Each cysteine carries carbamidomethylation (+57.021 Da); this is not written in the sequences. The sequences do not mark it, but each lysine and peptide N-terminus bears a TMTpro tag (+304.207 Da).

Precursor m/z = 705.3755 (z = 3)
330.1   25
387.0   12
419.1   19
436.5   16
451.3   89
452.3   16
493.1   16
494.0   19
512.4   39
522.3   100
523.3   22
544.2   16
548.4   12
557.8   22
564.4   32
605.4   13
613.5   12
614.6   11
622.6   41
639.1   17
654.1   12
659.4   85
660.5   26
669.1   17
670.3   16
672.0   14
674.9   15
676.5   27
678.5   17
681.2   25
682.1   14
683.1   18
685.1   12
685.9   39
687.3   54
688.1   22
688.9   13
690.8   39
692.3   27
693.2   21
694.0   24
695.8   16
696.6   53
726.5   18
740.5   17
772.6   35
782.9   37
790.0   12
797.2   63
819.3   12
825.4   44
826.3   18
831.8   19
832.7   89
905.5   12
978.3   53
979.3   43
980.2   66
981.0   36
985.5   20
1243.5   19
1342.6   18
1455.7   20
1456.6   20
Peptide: YEEVCEEVLHAK
Confidence in the match: 0.99
Close rivals: none found
Mods: only the fixed ones | Molecular formula: C81[13C]14H150N18[15N]4O29S | Precursor error: +1.7 ppm | Bonds covered: 9 of 11 | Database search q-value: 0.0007 | Protein: Uveal autoantigen with coiled-coil domains and ankyrin repeats (UACA, Q9BZF9) | Position in protein: 1254-1265 | Measured neutral mass: 2113.105 Da
Matched peaks:
522.3 y2
451.3 y1
832.7 b11²⁺
659.4 y3
797.2 b10²⁺
825.4 b4
622.6 b7²⁺
772.6 y4
660.5 y3+i
523.3 y2+i
557.8 b6²⁺
1456.6 b9+i
1455.7 b9
985.5 b5
1243.5 b7
1342.6 b8
726.5 b3
826.3 b4+i
436.5 y5²⁺
452.3 y1+i
672.0 b8²⁺
613.5 b7-H2O²⁺
387.0 y4²⁺

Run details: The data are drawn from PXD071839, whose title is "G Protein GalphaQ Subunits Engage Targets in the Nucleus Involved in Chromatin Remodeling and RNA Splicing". The sample was taken from Homo sapiens. Conditions of this sample: strain: HEK293A; material: cells; extract: streptavidin pulldown of biotinylated proteins; multiplexed conditions: Galphaq(Q209L)-TurboID, Galphaq(wild type)-TurboID, TurboID-CaaX control. Protein cleavage by trypsin. Tandem mass spectra were obtained on Orbitrap Fusion by means of CID fragmentation. MS2 resolution: low (0.5 m/z tolerance).